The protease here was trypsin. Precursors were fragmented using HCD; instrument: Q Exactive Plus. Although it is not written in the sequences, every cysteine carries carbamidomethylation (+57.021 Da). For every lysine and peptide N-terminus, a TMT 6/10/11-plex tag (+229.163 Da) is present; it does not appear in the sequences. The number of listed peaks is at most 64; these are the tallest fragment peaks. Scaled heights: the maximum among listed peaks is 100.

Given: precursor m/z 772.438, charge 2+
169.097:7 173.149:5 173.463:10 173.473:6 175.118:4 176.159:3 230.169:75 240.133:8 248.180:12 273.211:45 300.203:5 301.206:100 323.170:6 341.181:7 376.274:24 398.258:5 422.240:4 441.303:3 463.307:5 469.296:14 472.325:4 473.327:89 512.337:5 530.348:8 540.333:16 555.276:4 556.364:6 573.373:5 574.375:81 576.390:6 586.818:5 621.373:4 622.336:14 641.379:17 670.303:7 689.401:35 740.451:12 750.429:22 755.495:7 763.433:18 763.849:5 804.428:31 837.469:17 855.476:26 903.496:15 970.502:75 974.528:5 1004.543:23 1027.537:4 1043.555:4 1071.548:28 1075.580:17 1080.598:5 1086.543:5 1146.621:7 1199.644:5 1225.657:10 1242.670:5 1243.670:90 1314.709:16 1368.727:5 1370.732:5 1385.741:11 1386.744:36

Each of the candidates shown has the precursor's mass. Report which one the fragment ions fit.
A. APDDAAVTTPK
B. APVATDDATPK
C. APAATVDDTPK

Answer: C
Count the b and y ions that match: 10 for A, 10 for B and 20 for C.

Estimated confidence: 99%
Labelled peaks: int(PA) at 169.097, tag ion at 230.169, int(PAA) at 240.133, a1 at 273.211, b1 at 301.206, int(PAAT) at 341.181, y1 at 376.274, b2 at 398.258, a3 at 441.303, b3 at 469.296, y2 at 473.327, a4 at 512.337, b4 at 540.333, int(PAATVD) at 555.276, y3-H2O at 556.364, y3 at 574.375, y10(2+) at 622.336, b5 at 641.379, y4 at 689.401, b6 at 740.451, parent-H2O(2+) at 763.433, y5 at 804.428, b7-H2O at 837.469, b7 at 855.476, y6 at 903.496, b8 at 970.502, y7 at 1004.543, a9 at 1043.555, b9 at 1071.548, y8 at 1075.580, y9 at 1146.621, y10-H2O at 1225.657, y10 at 1243.670